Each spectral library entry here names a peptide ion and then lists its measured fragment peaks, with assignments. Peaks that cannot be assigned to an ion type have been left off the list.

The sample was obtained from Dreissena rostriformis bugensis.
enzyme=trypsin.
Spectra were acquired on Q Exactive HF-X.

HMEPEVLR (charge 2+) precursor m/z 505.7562
[102.055, 5%] = imm E
[104.053, 4%] = imm M
[110.071, 100%] = imm H
[112.087, 3%] = imm R-NH3
[158.092, 4%] = y1-NH3
[175.119, 38%] = y1
[199.106, 3%] = internal EP-CO
[227.102, 6%] = internal EP
[241.112, 8%] = a2
[269.106, 31%] = b2
[271.176, 4%] = y2-NH3
[288.202, 3%] = y2
[326.170, 7%] = internal PEV
[380.138, 25%] = b3-H2O
[387.270, 7%] = y3
[398.151, 6%] = b3
[496.753, 3%] = prec-H2O++
[596.336, 4%] = y5-NH3
[613.366, 55%] = y5
[624.245, 2%] = b5
[723.312, 2%] = b6
[724.404, 9%] = y6-H2O
[725.384, 4%] = y6-NH3
[742.408, 39%] = y6
[873.448, 54%] = y7
Probability: 99%